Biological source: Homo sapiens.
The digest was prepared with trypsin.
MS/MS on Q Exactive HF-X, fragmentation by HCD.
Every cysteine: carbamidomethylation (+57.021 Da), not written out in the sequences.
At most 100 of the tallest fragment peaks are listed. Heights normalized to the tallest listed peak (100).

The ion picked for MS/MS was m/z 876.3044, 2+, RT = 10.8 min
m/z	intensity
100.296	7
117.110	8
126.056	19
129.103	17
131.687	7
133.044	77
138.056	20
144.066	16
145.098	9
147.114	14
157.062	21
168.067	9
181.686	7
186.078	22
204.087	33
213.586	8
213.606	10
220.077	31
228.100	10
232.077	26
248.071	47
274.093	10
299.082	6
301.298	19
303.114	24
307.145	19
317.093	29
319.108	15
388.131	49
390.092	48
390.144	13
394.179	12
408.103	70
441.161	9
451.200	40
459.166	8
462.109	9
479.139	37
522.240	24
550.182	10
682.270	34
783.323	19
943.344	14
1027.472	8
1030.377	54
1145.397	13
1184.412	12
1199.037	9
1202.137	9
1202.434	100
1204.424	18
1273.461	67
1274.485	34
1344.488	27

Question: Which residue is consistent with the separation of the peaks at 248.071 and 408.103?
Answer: The peaks are 160.032 apart, matching cysteine (C) with carbamidomethylation with residue mass 160.031.

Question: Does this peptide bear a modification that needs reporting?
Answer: Nope.

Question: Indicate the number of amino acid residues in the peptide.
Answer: Peptide length = 16 residues.

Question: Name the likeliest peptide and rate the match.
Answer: CSCAAGDSCTCAGSCK
Probability correct: 0.99

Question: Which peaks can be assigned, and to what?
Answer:
- y1-H2O, 129.103
- a1, 133.044
- y1, 147.114
- a2, 220.077
- internal CA, 232.077
- b2, 248.071
- internal CAA, 303.114
- y2, 307.145
- internal SCA, 319.108
- b3-H2O, 390.092
- internal SCAA, 390.144
- y3, 394.179
- b3, 408.103
- y4, 451.200
- b4, 479.139
- y5, 522.240
- b5, 550.182
- y6, 682.270
- y7, 783.323
- y8, 943.344
- y9, 1030.377
- y10, 1145.397
- y11-H2O, 1184.412
- y11, 1202.434
- y12, 1273.461
- y13, 1344.488

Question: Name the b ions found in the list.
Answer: b2, b3, b4 and b5.

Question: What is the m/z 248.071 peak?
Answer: m/z: 248.071 | Ion: b2 | Description: the first 2 residues (CS), charge 1+